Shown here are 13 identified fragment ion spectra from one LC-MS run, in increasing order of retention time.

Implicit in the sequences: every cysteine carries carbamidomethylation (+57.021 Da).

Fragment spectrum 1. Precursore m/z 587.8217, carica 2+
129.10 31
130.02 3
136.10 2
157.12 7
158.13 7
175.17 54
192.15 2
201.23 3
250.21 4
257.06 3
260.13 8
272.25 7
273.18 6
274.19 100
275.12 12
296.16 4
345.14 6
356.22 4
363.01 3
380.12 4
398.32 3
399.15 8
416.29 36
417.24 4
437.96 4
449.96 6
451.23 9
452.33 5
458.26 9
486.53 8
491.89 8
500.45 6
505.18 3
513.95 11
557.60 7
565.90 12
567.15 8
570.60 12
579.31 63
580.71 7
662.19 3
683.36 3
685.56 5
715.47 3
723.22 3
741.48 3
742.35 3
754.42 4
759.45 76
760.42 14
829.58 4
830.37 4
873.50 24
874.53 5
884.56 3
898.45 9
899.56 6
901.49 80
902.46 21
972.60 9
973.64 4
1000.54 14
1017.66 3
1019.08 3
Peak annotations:
m/z 175.17: y1
m/z 274.19: y2
m/z 759.45: y7
m/z 458.26: y8++
m/z 260.13: b2
m/z 416.29: b3
m/z 685.56: b6
m/z 901.49: b8
m/z 451.23: b8++
m/z 1000.54: b9
m/z 157.12: y1-H2O
m/z 158.13: y1-NH3
m/z 741.48: y7-H2O
m/z 898.45: y8-NH3
m/z 398.32: b3-H2O
m/z 399.15: b3-NH3
m/z 754.42: b7-H2O
m/z 884.56: b8-NH3
m/z 873.50: a8
m/z 972.60: a9
m/z 579.31: precursor-H2O++
m/z 417.24: b3 iso1
m/z 760.42: y7 iso1
m/z 899.56: y8-NH3 iso1
m/z 902.46: b8 iso1
First choice: MKRPTASEVR
Reliability: firm
Runners-up: -
Modified residues: none | Molecular formula: C48H87N17O15S | Monoisotopic mass: 1173.6288 Da | Share of listed intensity explained: 72% | Cleavages seen: 5 of 9 | Precursor neutral mass: 1173.629 Da

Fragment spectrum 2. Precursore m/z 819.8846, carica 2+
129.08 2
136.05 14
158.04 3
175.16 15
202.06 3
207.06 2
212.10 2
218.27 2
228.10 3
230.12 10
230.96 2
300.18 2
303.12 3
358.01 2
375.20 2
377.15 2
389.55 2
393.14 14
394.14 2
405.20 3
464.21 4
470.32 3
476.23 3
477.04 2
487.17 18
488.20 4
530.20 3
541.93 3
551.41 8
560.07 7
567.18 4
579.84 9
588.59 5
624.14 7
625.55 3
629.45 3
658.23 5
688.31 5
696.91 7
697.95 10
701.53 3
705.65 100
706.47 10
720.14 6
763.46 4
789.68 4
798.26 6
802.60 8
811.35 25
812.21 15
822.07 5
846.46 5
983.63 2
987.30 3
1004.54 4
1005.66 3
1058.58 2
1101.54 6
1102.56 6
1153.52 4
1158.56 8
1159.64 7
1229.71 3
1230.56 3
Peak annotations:
m/z 175.16: y1
m/z 303.12: y3
m/z 487.17: y5
m/z 705.65: y14++
m/z 230.12: b2
m/z 393.14: b3
m/z 464.21: b4
m/z 158.04: y1-NH3
m/z 228.10: y2-H2O
m/z 470.32: y5-NH3
m/z 846.46: y8-NH3
m/z 1004.54: y10-NH3
m/z 1101.54: y11-NH3
m/z 1158.56: y12-NH3
m/z 1229.71: y13-NH3
m/z 212.10: b2-H2O
m/z 375.20: b3-H2O
m/z 658.23: b7-NH3
m/z 202.06: a2
m/z 136.05: immonium Y
m/z 394.14: b3 iso1
m/z 488.20: y5 iso1
m/z 1005.66: y10-NH3 iso1
m/z 1102.56: y11-NH3 iso1
First choice: NDYAGPGTGYRPSGAR
Reliability: firm
Runners-up: -
Modified residues: none | Molecular formula: C69H103N23O24 | Monoisotopic mass: 1637.7546 Da | Share of listed intensity explained: 54% | Cleavages seen: 6 of 15 | Precursor neutral mass: 1637.755 Da

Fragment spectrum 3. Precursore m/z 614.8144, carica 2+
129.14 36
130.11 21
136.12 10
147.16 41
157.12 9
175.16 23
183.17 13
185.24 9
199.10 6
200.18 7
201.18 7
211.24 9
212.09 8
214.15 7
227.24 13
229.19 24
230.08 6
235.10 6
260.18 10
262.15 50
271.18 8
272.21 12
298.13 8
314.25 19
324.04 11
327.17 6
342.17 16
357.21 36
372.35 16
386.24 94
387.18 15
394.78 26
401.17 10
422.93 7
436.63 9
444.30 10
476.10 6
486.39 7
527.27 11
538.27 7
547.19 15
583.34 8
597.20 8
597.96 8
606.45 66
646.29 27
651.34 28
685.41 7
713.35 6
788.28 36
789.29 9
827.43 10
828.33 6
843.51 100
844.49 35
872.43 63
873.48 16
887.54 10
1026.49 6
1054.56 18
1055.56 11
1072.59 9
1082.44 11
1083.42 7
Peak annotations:
m/z 175.16: y1
m/z 843.51: y7
m/z 1072.59: y9
m/z 271.18: b2
m/z 386.24: b3
m/z 713.35: b6
m/z 357.21: b6++
m/z 827.43: b7
m/z 1054.56: b9
m/z 157.12: y1-H2O
m/z 272.21: y2-NH3
m/z 597.20: b5-NH3
m/z 129.14: a1
m/z 685.41: a6
m/z 1026.49: a9
m/z 387.18: b3 iso1
m/z 828.33: b7 iso1
m/z 844.49: y7 iso1
m/z 1055.56: b9 iso1
First choice: RNDPMVNINR
Reliability: firm
Runners-up: -
Modified residues: none | Molecular formula: C49H85N19O16S | Monoisotopic mass: 1227.6142 Da | Share of listed intensity explained: 38% | Cleavages seen: 6 of 9 | Precursor neutral mass: 1227.614 Da

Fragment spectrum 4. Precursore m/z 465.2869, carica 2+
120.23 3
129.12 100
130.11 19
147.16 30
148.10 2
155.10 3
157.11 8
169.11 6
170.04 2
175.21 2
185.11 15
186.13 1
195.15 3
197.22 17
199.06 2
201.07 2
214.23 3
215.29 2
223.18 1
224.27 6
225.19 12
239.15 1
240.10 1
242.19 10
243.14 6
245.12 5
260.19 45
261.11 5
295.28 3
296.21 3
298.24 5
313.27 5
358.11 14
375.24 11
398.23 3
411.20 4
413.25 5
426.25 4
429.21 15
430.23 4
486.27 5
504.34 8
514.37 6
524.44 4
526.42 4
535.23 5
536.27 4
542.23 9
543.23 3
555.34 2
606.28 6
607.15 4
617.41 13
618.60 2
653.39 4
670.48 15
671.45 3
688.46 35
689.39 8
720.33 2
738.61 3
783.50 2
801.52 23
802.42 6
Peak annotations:
m/z 147.16: y1
m/z 260.19: y2
m/z 375.24: y3
m/z 504.34: y4
m/z 617.41: y5
m/z 688.46: y6
m/z 801.52: y7
m/z 242.19: b2
m/z 313.27: b3
m/z 426.25: b4
m/z 670.48: b6
m/z 129.12: y1-H2O
m/z 486.27: y4-H2O
m/z 224.27: b2-H2O
m/z 225.19: b2-NH3
m/z 295.28: b3-H2O
m/z 296.21: b3-NH3
m/z 653.39: b6-NH3
m/z 214.23: a2
m/z 618.60: y5 iso1
m/z 689.39: y6 iso1
m/z 802.42: y7 iso1
First choice: KLALEDLK
Reliability: firm
Runners-up: -
Modified residues: none | Molecular formula: C42H76N10O13 | Monoisotopic mass: 928.5593 Da | Share of listed intensity explained: 62% | Cleavages seen: 7 of 7 | Precursor neutral mass: 928.559 Da

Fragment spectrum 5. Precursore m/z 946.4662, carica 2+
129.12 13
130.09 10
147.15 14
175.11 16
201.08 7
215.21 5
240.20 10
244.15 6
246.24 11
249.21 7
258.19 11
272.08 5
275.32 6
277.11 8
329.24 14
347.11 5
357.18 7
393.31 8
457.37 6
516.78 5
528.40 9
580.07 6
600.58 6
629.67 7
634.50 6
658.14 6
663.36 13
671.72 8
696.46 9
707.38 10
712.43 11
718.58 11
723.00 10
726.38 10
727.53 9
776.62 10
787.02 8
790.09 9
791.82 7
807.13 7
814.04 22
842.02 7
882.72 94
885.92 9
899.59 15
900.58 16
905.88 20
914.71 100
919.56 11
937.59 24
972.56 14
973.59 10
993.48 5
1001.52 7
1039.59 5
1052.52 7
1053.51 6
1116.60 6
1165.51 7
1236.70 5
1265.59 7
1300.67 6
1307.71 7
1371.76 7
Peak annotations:
m/z 147.15: y1
m/z 246.24: y2
m/z 393.31: y3
m/z 663.36: y6
m/z 776.62: y7
m/z 258.19: b3
m/z 357.18: b4
m/z 1001.52: b9
m/z 1116.60: b10
m/z 1300.67: b12
m/z 1371.76: b13
m/z 129.12: y1-H2O
m/z 240.20: b3-H2O
m/z 329.24: a4
m/z 937.59: precursor-H2O++
First choice: GSLVEM[+15.9949]RPDDLAAQM[+15.9949]VK
Reliability: good
Runners-up: -
Modified residues: oxidation on M6 and oxidation on M15 | Molecular formula: C78H134N22O28S2 | Monoisotopic mass: 1890.9179 Da | Share of listed intensity explained: 21% | Cleavages seen: 10 of 16 | Precursor neutral mass: 1890.918 Da

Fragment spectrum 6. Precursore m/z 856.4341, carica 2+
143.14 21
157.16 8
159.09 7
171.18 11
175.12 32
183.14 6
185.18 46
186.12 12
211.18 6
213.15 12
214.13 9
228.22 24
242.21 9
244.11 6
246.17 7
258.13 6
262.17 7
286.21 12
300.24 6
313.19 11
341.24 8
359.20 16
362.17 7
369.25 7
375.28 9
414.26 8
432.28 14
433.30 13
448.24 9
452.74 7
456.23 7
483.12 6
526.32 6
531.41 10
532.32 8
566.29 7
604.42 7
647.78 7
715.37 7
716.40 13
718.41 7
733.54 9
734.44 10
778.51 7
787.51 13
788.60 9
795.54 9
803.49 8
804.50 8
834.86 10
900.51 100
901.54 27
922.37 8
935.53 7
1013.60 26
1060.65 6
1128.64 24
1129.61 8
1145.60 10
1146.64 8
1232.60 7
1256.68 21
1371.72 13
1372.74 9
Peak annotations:
m/z 175.12: y1
m/z 262.17: y2
m/z 375.28: y3
m/z 604.42: y5
m/z 803.49: y7
m/z 900.51: y8
m/z 1013.60: y9
m/z 1128.64: y10
m/z 1256.68: y12
m/z 1371.72: y13
m/z 171.18: b2
m/z 228.22: b3
m/z 341.24: b4
m/z 456.23: b5
m/z 157.16: y1-H2O
m/z 244.11: y2-H2O
m/z 715.37: y6-NH3
m/z 211.18: b3-NH3
m/z 566.29: b7-H2O
m/z 143.14: a2
m/z 313.19: a4
m/z 901.54: y8 iso1
m/z 1129.61: y10 iso1
m/z 1372.74: y13 iso1
First choice: GLGLDGADLPAQNDISR
Reliability: firm
Runners-up: -
Modified residues: none | Molecular formula: C71H118N22O27 | Monoisotopic mass: 1710.8537 Da | Share of listed intensity explained: 51% | Cleavages seen: 12 of 16 | Precursor neutral mass: 1710.854 Da

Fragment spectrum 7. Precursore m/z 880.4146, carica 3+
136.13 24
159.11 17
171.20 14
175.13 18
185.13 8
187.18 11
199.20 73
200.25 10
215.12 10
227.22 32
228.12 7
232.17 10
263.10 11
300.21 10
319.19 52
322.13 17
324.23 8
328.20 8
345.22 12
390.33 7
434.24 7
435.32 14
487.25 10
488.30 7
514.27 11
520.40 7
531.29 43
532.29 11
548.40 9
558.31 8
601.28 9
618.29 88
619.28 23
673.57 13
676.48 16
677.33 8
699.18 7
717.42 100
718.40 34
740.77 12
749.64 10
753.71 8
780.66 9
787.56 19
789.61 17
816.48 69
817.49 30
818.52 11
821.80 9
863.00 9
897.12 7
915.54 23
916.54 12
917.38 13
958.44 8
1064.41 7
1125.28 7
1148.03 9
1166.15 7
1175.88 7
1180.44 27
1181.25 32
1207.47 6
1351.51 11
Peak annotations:
m/z 175.13: y1
m/z 232.17: y2
m/z 319.19: y3
m/z 434.24: y4
m/z 531.29: y5
m/z 618.29: y6
m/z 717.42: y7
m/z 816.48: y8
m/z 915.54: y9
m/z 897.12: y16++
m/z 1207.47: y22++
m/z 227.22: b2
m/z 328.20: b3
m/z 548.40: b5
m/z 789.61: b14++
m/z 863.00: b15++
m/z 215.12: y2-NH3
m/z 514.27: y5-NH3
m/z 601.28: y6-NH3
m/z 780.66: b14-H2O++
m/z 199.20: a2
m/z 300.21: a3
m/z 520.40: a5
m/z 136.13: immonium Y
m/z 532.29: y5 iso1
m/z 619.28: y6 iso1
m/z 817.49: y8 iso1
m/z 916.54: y9 iso1
First choice: LLTGYIGEHYADEDM[+15.9949]VVVSPDSGR
Reliability: firm
Runners-up: -
Modified residues: oxidation on M15 | Molecular formula: C114H175N29O41S | Monoisotopic mass: 2638.2221 Da | Share of listed intensity explained: 63% | Cleavages seen: 14 of 23 | Precursor neutral mass: 2638.222 Da

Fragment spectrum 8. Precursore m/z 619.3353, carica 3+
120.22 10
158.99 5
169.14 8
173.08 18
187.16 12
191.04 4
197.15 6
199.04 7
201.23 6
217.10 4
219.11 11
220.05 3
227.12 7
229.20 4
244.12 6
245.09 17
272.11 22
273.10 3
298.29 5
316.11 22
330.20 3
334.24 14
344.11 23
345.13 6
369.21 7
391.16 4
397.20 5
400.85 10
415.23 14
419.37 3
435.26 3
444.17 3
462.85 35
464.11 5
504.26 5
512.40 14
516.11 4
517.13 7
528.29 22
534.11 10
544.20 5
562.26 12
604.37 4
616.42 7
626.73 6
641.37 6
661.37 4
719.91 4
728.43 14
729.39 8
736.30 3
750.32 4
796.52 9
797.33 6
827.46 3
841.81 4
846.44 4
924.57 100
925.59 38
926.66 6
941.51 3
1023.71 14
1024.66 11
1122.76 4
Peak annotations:
m/z 528.29: y4
m/z 641.37: y5
m/z 728.43: y6
m/z 827.46: y7
m/z 924.57: y8
m/z 462.85: y8++
m/z 1023.71: y9
m/z 512.40: y9++
m/z 1122.76: y10
m/z 173.08: b2
m/z 272.11: b3
m/z 846.44: b16-H2O++
m/z 244.12: a3
m/z 391.16: a4
m/z 562.26: y15+++ or y10++
m/z 120.22: immonium F
m/z 729.39: y6 iso1
m/z 925.59: y8 iso1
m/z 1024.66: y9 iso1
First choice: DGVFADEVVPVSIPQRK
Reliability: firm
Runners-up: -
Modified residues: none | Molecular formula: C83H134N22O26 | Monoisotopic mass: 1854.9840 Da | Share of listed intensity explained: 53% | Cleavages seen: 9 of 16 | Precursor neutral mass: 1854.984 Da

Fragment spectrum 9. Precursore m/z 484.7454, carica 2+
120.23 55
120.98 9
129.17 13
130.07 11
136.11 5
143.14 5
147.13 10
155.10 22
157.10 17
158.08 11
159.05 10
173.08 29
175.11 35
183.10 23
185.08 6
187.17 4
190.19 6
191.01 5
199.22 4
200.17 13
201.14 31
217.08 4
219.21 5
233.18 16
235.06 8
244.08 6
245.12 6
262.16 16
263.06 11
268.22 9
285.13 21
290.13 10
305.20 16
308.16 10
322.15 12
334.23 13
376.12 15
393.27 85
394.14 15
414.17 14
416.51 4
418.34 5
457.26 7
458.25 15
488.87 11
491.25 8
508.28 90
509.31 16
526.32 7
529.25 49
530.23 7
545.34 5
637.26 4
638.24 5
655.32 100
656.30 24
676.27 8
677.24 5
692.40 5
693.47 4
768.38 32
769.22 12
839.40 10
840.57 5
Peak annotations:
m/z 175.11: y1
m/z 322.15: y2
m/z 393.27: y3
m/z 508.28: y4
m/z 655.32: y5
m/z 768.38: y6
m/z 839.40: y7
m/z 201.14: b2
m/z 157.10: y1-H2O
m/z 305.20: y2-NH3
m/z 491.25: y4-NH3
m/z 637.26: y5-H2O
m/z 638.24: y5-NH3
m/z 183.10: b2-H2O
m/z 173.08: a2
m/z 120.23: immonium F
m/z 394.14: y3 iso1
m/z 509.31: y4 iso1
m/z 656.30: y5 iso1
m/z 769.22: y6 iso1
m/z 840.57: y7 iso1
First choice: EALFDAFR
Reliability: firm
Runners-up: -
Modified residues: none | Molecular formula: C45H65N11O13 | Monoisotopic mass: 967.4763 Da | Share of listed intensity explained: 59% | Cleavages seen: 7 of 7 | Precursor neutral mass: 967.476 Da

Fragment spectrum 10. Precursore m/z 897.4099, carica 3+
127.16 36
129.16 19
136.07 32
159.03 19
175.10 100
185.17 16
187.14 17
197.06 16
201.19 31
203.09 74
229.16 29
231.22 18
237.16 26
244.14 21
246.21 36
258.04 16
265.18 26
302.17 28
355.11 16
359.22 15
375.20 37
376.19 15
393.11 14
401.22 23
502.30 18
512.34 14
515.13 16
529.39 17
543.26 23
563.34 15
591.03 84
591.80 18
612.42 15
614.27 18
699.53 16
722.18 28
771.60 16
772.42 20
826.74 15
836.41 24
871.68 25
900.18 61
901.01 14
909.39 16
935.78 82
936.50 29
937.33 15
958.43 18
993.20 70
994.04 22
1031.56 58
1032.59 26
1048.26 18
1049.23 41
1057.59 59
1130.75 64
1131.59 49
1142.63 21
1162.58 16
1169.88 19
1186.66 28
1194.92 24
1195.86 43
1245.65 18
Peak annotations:
m/z 175.10: y1
m/z 246.21: y2
m/z 375.20: y3
m/z 591.03: y10++
m/z 722.18: y12++
m/z 771.60: y13++
m/z 871.68: y15++
m/z 900.18: y16++
m/z 935.78: y17++
m/z 993.20: y18++
m/z 1130.75: y20++
m/z 1194.92: y21++
m/z 203.09: b2
m/z 302.17: b3
m/z 229.16: y2-NH3
m/z 1162.58: y10-H2O
m/z 185.17: b2-H2O
m/z 136.07: immonium Y
First choice: AMVEFQDAGAEVFDYGNSIRDEAR
Reliability: firm
Runners-up: -
Modified residues: none | Molecular formula: C115H172N32O41S | Monoisotopic mass: 2689.2078 Da | Share of listed intensity explained: 44% | Cleavages seen: 13 of 23 | Precursor neutral mass: 2689.208 Da

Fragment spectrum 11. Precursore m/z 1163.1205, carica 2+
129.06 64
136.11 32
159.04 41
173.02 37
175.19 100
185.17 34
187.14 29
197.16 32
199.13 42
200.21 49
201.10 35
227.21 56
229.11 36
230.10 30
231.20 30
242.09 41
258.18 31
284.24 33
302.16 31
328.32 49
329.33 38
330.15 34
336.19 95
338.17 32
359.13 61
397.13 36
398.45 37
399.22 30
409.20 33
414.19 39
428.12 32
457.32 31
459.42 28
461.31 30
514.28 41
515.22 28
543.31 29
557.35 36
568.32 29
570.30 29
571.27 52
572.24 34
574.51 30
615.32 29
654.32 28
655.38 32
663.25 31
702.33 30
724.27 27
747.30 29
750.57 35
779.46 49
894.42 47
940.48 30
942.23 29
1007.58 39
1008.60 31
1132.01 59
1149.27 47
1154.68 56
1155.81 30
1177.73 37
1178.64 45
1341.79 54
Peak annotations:
m/z 175.19: y1
m/z 338.17: y2
m/z 779.46: y6
m/z 894.42: y7
m/z 1007.58: y8
m/z 1177.73: y10
m/z 227.21: b2
m/z 328.32: b3
m/z 199.13: a2
m/z 136.11: immonium Y
m/z 1008.60: y8 iso1
First choice: ILTAEEAKEYGIIDTVLQYR
Reliability: good
Runners-up: -
Modified residues: none | Molecular formula: C105H169N25O34 | Monoisotopic mass: 2324.2264 Da | Share of listed intensity explained: 21% | Cleavages seen: 8 of 19 | Precursor neutral mass: 2324.226 Da

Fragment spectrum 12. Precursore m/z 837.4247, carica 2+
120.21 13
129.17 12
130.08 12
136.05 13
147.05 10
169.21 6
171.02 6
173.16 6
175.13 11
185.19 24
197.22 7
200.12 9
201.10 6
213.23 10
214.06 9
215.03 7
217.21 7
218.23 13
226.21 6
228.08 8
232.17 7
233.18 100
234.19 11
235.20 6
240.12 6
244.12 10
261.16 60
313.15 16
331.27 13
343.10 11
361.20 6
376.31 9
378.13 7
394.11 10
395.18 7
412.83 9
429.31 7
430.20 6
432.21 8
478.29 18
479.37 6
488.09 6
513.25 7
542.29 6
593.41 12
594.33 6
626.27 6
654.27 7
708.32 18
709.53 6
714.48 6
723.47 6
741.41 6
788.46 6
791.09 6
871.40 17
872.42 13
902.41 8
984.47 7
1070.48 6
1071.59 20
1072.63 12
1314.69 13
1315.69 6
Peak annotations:
m/z 147.05: y1
m/z 218.23: y2
m/z 331.27: y3
m/z 478.29: y4
m/z 593.41: y5
m/z 708.32: y6
m/z 871.40: y7
m/z 984.47: y8
m/z 1071.59: y9
m/z 1314.69: y11
m/z 261.16: b2
m/z 129.17: y1-H2O
m/z 200.12: y2-H2O
m/z 313.15: y3-H2O
m/z 244.12: b2-NH3
m/z 233.18: a2
m/z 136.05: immonium Y
m/z 479.37: y4 iso1
m/z 594.33: y5 iso1
m/z 1072.63: y9 iso1
First choice: FIVNESIYDDFLAK
Reliability: firm
Runners-up: -
Modified residues: none | Molecular formula: C79H116N16O24 | Monoisotopic mass: 1672.8348 Da | Share of listed intensity explained: 53% | Cleavages seen: 11 of 13 | Precursor neutral mass: 1672.835 Da

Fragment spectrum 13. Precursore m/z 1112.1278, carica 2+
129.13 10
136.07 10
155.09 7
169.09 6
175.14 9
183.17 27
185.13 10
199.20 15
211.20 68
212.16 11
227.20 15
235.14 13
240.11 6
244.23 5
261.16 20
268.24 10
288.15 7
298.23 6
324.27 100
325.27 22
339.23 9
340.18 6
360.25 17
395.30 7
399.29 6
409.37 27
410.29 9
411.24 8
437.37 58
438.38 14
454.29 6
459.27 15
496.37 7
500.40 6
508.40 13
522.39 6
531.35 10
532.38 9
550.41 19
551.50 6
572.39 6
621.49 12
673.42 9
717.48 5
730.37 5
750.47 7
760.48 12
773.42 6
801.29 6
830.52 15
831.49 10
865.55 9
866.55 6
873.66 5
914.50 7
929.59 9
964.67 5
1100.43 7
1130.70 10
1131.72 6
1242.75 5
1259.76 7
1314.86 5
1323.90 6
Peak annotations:
m/z 261.16: y2
m/z 360.25: y3
m/z 459.27: y4
m/z 572.39: y5
m/z 673.42: y6
m/z 760.48: y7
m/z 873.66: y8
m/z 1130.70: y11
m/z 1259.76: y12
m/z 211.20: b2
m/z 324.27: b3
m/z 437.37: b4
m/z 550.41: b5
m/z 621.49: b6
m/z 750.47: b7
m/z 865.55: b8
m/z 964.67: b9
m/z 129.13: y1-H2O
m/z 244.23: y2-NH3
m/z 1242.75: y12-NH3
m/z 183.17: a2
m/z 409.37: a4
m/z 522.39: a5
m/z 438.38: b4 iso1
m/z 551.50: b5 iso1
m/z 866.55: b8 iso1
m/z 1131.72: y11 iso1
First choice: PLLIIAEDVEGEALSTLVVNK
Reliability: good
Runners-up: -
Modified residues: none | Molecular formula: C100H171N23O33 | Monoisotopic mass: 2222.2410 Da | Share of listed intensity explained: 61% | Cleavages seen: 16 of 20 | Precursor neutral mass: 2222.241 Da

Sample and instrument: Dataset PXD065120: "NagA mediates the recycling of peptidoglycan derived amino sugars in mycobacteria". Sample source (organism): Mycolicibacterium smegmatis. Sample conditions: material: whole cells; medium: Middlebrook 7H9; time: mid-exponential phase (OD600 0.8); genotype: wild type. enzyme=trypsin. Measurements were performed with Orbitrap Fusion as the instrument. Fragments were measured at unit resolution, so match them within 0.5 m/z.